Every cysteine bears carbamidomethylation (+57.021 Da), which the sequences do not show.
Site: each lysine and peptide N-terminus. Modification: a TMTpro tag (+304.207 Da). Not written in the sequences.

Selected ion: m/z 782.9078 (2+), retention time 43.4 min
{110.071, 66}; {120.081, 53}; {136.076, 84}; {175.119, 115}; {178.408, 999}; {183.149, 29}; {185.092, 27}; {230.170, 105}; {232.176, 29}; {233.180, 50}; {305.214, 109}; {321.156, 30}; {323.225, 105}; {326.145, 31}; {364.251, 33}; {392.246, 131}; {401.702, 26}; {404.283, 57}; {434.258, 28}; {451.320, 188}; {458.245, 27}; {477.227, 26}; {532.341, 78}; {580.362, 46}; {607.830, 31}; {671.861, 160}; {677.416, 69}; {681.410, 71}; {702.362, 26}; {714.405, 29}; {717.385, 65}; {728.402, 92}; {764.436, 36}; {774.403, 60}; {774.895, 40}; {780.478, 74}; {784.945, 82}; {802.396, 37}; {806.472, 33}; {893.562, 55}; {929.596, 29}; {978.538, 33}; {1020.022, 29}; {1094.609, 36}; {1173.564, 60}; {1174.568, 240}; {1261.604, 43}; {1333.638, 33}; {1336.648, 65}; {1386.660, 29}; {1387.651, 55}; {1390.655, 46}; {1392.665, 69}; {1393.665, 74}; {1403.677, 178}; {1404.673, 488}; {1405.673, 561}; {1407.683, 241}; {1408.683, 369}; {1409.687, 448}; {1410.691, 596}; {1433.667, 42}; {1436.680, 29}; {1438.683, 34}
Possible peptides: {"SPNNFLSYYR": "low"}
Neutral mass: 1563.801 Da
Ions assigned: {"b1": 392.246, "y1": 175.119, "cleaved tag": 305.214, "immonium Y": 136.076, "b4": 717.385, "p-NH3 2+": 774.403, "y9": 1173.564, "immonium F": 120.081, "a1": 364.251, "y2-NH3": 321.156}

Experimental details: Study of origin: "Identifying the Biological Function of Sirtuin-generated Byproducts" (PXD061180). Species of origin: Homo sapiens. Recorded for this sample: strain: HCT116; material: cell lysate; extract: soluble fraction after 48-58 °C heat gradient; multiplexed treatments: water control, O-acetyl-ADP-ribose, ADP-ribose, nicotinamide, NAD, AMP (1 mM each). The proteins underwent trypsin digestion. Instrument: Orbitrap Fusion Lumos (fragmentation by HCD).